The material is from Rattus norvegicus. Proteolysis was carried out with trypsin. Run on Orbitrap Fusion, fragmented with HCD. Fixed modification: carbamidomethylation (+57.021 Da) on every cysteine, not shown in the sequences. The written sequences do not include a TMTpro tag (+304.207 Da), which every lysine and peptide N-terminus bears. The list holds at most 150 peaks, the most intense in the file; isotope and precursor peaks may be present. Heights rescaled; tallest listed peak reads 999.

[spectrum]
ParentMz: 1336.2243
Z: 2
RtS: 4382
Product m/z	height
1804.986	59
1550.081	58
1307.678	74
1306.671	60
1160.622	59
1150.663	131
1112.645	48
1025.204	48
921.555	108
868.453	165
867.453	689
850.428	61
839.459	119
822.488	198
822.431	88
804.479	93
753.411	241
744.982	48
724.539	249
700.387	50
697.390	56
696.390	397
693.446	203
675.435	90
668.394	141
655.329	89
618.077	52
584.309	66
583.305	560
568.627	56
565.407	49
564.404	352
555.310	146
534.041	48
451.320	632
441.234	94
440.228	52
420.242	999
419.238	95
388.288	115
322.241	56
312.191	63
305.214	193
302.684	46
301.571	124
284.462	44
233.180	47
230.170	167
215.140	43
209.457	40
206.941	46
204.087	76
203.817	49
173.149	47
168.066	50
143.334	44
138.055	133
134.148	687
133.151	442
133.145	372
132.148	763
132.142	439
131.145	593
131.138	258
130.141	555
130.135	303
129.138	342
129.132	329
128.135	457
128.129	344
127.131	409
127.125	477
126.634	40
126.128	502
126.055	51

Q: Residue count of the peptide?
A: Residues: 18.

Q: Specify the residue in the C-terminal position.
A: Lysine, symbol K.

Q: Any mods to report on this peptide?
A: No, nothing to report.

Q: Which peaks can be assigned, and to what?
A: 126.128 tag reporter, 127.125 tag reporter, 127.131 tag reporter, 128.129 tag reporter, 128.135 tag reporter, 129.132 tag reporter, 129.138 tag reporter, 130.135 tag reporter, 130.141 tag reporter, 131.138 tag reporter, 131.145 tag reporter, 132.142 tag reporter, 132.148 tag reporter, 133.145 tag reporter, 133.151 tag reporter, 134.148 tag reporter, 215.140 int TL, 305.214 whole tag, 312.191 int PTL, 420.242 b1, 441.234 int PTLE, 451.320 y1, 555.310 a2, 564.404 y2, 565.407 y2 13C, 583.305 b2, 584.309 b2 13C, 655.329 int PTLEVD, 668.394 a3, 675.435 y3-H2O, 693.446 y3, 696.390 b3, 697.390 b3 13C, 753.411 b4, 804.479 y4-H2O, 822.488 y4, 839.459 a5, 850.428 b5-NH3, 867.453 b5, 868.453 b5 13C, 921.555 y5, 1150.663 y7, 1160.622 b8-H2O, 1307.678 b9, 1804.986 y13

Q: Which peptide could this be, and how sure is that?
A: DYLGNPTLEVDTQVEELK 0.99